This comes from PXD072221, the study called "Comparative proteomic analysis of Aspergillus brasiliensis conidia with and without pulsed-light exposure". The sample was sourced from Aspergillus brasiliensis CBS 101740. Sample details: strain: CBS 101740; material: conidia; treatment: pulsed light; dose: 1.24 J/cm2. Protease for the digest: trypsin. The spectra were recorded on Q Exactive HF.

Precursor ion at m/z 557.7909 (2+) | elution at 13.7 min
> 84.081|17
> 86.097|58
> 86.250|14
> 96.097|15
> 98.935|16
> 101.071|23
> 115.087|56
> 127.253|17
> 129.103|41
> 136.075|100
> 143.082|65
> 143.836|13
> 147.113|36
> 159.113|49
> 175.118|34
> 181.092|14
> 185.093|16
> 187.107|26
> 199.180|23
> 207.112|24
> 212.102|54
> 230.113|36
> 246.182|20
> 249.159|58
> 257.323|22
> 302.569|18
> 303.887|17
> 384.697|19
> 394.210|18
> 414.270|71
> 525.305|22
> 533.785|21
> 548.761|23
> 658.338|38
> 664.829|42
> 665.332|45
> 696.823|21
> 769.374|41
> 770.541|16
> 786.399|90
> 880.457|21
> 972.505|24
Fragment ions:
147.11: y(1) +K
246.18: y(2) +V
414.27: y(4) +PA
658.34: y(6) +DE
786.40: y(7) +Q
972.51: y(9) +SV
143.08: b(2) +AA
230.11: b(3) +S
129.10: y(1)-H2O
525.31: y(5)-H2O
769.37: y(7)-NH3
384.70: y(7)-H2O++
212.10: b(3)-H2O
115.09: a(2)
159.11: internal-SV-CO
187.11: internal-SV
84.08: immonium K-NH3
101.07: immonium Q
Top hit: AASVQDEPAVK
Probability correct: 0.99
Not ruled out: none found
Formula: C47H79N13O18
Calculated monoisotopic mass: 1113.5666 Da
Precursor mass error: +0.6 ppm
Explained intensity: 52%
Protein's organism: Aspergillus brasiliensis
Order not shown by the fragments: D6-E7, P8-A9